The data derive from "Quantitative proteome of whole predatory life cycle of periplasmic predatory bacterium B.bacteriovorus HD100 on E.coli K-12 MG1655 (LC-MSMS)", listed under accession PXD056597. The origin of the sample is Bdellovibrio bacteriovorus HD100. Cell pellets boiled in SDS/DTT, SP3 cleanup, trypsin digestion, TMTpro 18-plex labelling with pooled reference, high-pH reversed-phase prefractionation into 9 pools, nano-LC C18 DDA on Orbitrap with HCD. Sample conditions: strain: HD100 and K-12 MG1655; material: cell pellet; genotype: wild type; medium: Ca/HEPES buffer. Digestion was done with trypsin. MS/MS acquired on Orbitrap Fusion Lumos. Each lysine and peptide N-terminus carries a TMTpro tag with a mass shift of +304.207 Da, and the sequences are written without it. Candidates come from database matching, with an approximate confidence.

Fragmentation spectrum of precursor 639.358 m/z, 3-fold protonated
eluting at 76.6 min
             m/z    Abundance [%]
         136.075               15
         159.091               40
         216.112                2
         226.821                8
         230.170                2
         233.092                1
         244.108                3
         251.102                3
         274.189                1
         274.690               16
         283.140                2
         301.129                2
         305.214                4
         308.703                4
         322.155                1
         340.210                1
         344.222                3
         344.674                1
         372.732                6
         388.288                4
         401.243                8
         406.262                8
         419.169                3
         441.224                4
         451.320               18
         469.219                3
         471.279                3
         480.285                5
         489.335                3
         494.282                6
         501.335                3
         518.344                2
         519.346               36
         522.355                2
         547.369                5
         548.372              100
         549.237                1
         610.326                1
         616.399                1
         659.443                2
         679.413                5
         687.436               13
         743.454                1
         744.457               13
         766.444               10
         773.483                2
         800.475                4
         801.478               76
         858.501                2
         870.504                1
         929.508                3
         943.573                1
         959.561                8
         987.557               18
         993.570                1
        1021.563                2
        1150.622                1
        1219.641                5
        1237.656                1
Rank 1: TLPAGGWYSMPK
P(correct): 99%
Modified residues: only the fixed ones | Molecular formula: C77[13C]14H140N16[15N]4O22S | Backbone bonds with an ion: 11 of 11 | Species: Bdellovibrio bacteriovorus | Observed mass: 1915.052 Da | Order not fixed by the main ion series: none
Assigned peaks:
mz,ion
136.075,immonium Y
159.091,immonium W
216.112,int GW-CO
233.092,int YS-H2O
244.108,int GW
251.102,int YS
274.690,y2²⁺
283.140,int PAGG
301.129,int GGW
305.214,intact tag
340.210,y3²⁺
406.262,b1
451.320,y1
469.219,int PAGGW
501.335,b2-H2O
519.346,b2
548.372,y2
616.399,b3
659.443,a4
679.413,y3
687.436,b4
744.457,b5
766.444,y4
773.483,a6
801.478,b6
929.508,y5
959.561,a7
987.557,b7
1150.622,b8
1219.641,b9-H2O
1237.656,b9